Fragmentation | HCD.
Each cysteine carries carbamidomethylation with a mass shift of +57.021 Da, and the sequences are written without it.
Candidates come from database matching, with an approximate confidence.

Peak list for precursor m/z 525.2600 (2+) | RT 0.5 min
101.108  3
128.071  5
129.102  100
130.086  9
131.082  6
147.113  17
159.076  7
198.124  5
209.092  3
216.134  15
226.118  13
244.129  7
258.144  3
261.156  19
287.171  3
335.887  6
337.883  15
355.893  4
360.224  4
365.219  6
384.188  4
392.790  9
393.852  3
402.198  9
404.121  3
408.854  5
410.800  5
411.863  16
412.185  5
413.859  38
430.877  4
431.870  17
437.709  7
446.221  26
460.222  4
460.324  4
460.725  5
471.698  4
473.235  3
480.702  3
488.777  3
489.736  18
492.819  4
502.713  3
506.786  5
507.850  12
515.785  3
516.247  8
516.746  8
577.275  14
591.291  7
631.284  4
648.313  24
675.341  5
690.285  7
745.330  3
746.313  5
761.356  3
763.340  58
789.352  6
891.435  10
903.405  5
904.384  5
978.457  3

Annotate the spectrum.
147.11 = y1; 261.16 = y2; 360.22 = y3; 577.28 = y5; 648.31 = y6; 763.34 = y7; 891.44 = y8; 446.22 = y8 2+; 978.46 = y9; 489.74 = y9 2+; 159.08 = b2; 287.17 = b3; 402.20 = b4; 473.24 = b5; 690.29 = b7; 789.35 = b8; 903.41 = b9; 129.10 = y1-H2O; 130.09 = y1-NH3; 244.13 = y2-NH3; 631.28 = y6-NH3; 745.33 = y7-H2O; 746.31 = y7-NH3; 437.71 = y8-NH3 2+; 384.19 = b4-H2O; 131.08 = a2; 761.36 = a8; 516.25 = p-H2O 2+; 516.75 = p-NH3 2+; 198.12 = int. SK-H2O; 216.13 = int. SK; 404.12 = int. DAGC; 101.11 = immonium K

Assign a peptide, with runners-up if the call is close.
ASKDAGCVNK (prob. 99%)

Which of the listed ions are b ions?
b2, b3, b4, b5, b7, b8 and b9.